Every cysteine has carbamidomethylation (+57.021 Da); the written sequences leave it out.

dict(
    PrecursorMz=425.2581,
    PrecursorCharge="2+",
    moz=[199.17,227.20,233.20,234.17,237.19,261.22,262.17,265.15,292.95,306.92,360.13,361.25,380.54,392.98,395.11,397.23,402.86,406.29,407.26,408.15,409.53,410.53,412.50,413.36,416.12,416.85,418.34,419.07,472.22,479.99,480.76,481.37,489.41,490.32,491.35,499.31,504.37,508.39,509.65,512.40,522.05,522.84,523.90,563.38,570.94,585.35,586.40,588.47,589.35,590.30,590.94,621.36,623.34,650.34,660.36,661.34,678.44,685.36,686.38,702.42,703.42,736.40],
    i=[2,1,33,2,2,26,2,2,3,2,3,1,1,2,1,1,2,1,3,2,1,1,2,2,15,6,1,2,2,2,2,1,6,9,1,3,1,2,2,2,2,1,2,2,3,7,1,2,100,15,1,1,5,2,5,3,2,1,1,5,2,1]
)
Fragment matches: 490.32 y4; 589.35 y5; 702.42 y6; 261.22 b2; 360.13 b3; 489.41 b4; 703.42 b6; 233.20 a2; 416.12 p-H2O^2; 491.35 y4 M+1
Matches:
#1 FLVETIK (confidence 0.99)
Molecular formula: C41H68N8O11 | Error: +1.0 ppm | Intensity explained: 62% | Cleavages seen: 5 of 6 | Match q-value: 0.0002 | Measured neutral mass: 848.502 Da | Residues the ladder does not order: T5-I6

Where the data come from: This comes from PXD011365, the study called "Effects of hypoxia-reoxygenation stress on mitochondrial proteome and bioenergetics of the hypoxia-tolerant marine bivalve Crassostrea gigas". Derived from Magallana gigas. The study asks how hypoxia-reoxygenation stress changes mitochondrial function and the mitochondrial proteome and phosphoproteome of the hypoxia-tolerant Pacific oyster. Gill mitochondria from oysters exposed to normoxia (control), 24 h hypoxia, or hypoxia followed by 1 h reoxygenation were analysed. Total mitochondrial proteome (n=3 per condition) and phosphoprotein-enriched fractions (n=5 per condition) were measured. Sample details: material: gill mitochondria; extract: phosphoprotein-enriched mitochondrial proteins. The proteins underwent trypsin digestion. MS2 resolution: low (0.5 m/z tolerance).